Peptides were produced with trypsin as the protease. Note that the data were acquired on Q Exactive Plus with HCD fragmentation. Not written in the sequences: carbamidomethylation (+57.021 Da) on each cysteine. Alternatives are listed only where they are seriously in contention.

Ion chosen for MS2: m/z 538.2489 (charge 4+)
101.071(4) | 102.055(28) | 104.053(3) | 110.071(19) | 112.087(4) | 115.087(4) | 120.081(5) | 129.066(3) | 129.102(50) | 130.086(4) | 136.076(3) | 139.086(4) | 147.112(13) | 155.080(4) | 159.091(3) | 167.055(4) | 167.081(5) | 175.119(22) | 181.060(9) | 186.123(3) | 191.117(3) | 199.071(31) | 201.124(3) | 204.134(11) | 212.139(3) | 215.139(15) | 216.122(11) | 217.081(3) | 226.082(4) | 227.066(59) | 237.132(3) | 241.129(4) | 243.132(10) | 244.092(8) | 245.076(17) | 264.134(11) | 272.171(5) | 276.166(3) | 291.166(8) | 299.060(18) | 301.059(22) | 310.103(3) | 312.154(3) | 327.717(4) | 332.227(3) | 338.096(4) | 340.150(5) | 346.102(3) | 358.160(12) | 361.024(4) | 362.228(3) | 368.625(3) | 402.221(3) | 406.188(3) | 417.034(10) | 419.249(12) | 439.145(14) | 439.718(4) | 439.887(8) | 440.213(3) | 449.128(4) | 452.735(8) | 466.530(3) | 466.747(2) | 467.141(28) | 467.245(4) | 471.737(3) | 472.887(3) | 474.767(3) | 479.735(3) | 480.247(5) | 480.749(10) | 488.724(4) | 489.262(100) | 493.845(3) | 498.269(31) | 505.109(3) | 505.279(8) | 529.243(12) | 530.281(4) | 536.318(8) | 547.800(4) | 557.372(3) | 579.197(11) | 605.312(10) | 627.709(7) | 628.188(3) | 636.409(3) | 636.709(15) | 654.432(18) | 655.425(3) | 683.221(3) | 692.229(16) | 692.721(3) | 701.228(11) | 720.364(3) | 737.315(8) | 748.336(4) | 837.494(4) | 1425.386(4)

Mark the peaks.
101.07 imm Q | 102.06 a1 | 129.10 y1-H2O | 130.09 y1-NH3 | 147.11 y1 | 186.12 y2-H2O | 204.13 y2 | 217.08 a2 | 227.07 b2-H2O | 245.08 b2 | 327.72 y6++ | 332.23 y3 | 340.15 b3-H2O | 358.16 b3 | 362.23 y7-H3PO4++ | 419.25 y8-H3PO4++ | 547.80 y10-H3PO4++ | 557.37 y5 | 605.31 y11-H3PO4++ | 654.43 y6 | 837.49 y8-H3PO4

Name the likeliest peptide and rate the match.
EDILENEDEQNS(+79.97)PPKKGK, probability 99%